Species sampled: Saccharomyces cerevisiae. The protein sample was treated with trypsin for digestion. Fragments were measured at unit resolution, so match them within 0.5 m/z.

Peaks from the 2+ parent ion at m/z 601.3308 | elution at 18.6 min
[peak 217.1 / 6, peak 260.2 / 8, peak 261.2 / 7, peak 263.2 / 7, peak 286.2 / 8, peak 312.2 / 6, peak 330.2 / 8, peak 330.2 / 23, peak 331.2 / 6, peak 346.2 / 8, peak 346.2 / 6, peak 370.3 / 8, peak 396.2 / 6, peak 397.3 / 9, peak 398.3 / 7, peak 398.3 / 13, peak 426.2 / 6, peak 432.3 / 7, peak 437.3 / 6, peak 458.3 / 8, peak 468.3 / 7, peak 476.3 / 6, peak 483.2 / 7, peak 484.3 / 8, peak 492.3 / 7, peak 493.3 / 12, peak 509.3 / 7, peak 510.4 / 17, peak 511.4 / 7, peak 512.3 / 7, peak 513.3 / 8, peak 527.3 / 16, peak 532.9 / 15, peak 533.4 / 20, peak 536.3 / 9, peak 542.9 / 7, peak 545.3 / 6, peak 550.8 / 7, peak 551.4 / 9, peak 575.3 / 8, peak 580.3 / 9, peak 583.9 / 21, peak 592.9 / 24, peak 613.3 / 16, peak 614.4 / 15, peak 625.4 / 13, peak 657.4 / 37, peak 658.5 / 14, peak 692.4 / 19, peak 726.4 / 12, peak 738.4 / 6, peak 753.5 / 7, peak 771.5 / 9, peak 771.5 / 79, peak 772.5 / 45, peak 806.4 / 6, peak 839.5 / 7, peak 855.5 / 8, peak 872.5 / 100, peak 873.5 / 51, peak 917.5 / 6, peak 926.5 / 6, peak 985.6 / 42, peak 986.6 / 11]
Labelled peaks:
260.2 → y_2
397.3 → y_3
510.4 → y_4
657.4 → y_5
771.5 → y_6
872.5 → y_7
985.6 → y_8
550.8 → y_9^2
217.1 → b_2
330.2 → b_3
545.3 → b_5
692.4 → b_6
492.3 → y_4-18
753.5 → y_6-18
855.5 → y_7-17
312.2 → b_3-18
527.3 → b_5-18
493.3 → y_4-17 or y_8^2
511.4 → y_4 isotope
658.5 → y_5 isotope
772.5 → y_6 isotope
873.5 → y_7 isotope
986.6 → y_8 isotope
Matches:
1. TDITNFIHIK, near certain
Modifications: none; Formula: C55H88N14O16; Mass error: -2.7 ppm; Explained intensity: 59%; Protein match: Vacuolar protein sorting-associated protein 3 (VPS3, P23643); Organism: Saccharomyces cerevisiae; Stretches of unproven order: I9-K10